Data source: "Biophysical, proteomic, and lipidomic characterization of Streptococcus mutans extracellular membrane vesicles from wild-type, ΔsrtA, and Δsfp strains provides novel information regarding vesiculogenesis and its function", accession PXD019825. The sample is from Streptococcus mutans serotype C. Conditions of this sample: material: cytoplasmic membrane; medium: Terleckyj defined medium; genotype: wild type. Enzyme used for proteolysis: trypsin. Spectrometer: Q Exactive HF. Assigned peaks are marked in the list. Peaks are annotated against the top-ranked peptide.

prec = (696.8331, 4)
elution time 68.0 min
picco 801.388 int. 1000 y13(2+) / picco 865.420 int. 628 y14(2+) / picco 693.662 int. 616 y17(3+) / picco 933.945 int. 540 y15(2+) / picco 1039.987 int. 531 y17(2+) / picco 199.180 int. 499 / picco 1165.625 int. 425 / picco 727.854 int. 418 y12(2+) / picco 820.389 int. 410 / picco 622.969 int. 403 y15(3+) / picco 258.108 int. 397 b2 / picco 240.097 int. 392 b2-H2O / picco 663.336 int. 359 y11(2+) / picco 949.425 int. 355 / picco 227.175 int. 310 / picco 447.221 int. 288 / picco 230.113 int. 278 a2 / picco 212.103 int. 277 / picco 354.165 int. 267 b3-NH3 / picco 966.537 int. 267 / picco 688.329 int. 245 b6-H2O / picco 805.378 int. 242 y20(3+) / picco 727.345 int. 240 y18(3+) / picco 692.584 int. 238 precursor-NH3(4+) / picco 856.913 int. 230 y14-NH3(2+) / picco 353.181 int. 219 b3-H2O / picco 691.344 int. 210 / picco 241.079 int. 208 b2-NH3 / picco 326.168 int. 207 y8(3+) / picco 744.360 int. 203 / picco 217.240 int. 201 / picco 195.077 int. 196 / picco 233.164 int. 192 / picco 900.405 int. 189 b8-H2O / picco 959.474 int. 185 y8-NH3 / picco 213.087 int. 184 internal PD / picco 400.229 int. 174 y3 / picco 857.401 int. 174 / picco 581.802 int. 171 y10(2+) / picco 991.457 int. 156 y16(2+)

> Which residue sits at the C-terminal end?
It is arginine (R).

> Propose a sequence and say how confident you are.
QEIFSTPDHQFEYSVSMTTRPQR (confident)

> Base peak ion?
Identity of m/z 801.388: y13(2+) - the last 13 residues (FEYSVSMTTRPQR), charge 2+.

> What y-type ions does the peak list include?
y3, y8, y10, y11, y12, y13, y14, y15, y16, y17, y18 and y20.

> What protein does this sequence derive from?
Guanylate kinase (gmk, Q8DVK6), residues 23 to 45.